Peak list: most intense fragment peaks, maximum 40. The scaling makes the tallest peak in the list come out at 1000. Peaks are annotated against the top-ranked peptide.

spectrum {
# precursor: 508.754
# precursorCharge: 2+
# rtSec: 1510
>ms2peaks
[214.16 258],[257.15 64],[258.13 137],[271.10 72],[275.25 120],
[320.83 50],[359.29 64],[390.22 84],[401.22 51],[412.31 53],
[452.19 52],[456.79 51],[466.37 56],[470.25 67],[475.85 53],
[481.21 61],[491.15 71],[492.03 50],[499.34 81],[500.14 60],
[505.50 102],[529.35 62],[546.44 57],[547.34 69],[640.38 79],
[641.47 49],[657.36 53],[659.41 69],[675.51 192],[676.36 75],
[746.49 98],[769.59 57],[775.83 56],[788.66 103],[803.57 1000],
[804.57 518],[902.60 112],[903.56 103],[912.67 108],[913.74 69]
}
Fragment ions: 214.16: b2; 258.13: y2-NH3; 271.10: b3; 275.25: y2; 390.22: y3; 505.50: y4; 657.36: y6-H2O; 675.51: y6; 676.36: y6 isotope; 746.49: y7; 803.57: y8; 804.57: y8 isotope; 902.60: y9
Putative peptide: NVGAGLDDQK
How sure: 99%
Modified residues: none; Molecular formula: C41H69N13O17; Theoretical neutral mass: 1015.4934 Da; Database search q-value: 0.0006; Order taken from the database: G5-L6, Q9-K10

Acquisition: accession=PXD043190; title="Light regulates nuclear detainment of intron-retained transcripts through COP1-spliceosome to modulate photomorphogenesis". The sample was obtained from Arabidopsis thaliana. The sample: genotype: DCS4 overexpression (Flag tag); treatment: immunoprecipitation bait DCS4 (Flag tag). Enzyme used for proteolysis: trypsin. Instrument and fragmentation method: Orbitrap Fusion, HCD. Fragment tolerance: 0.5 m/z.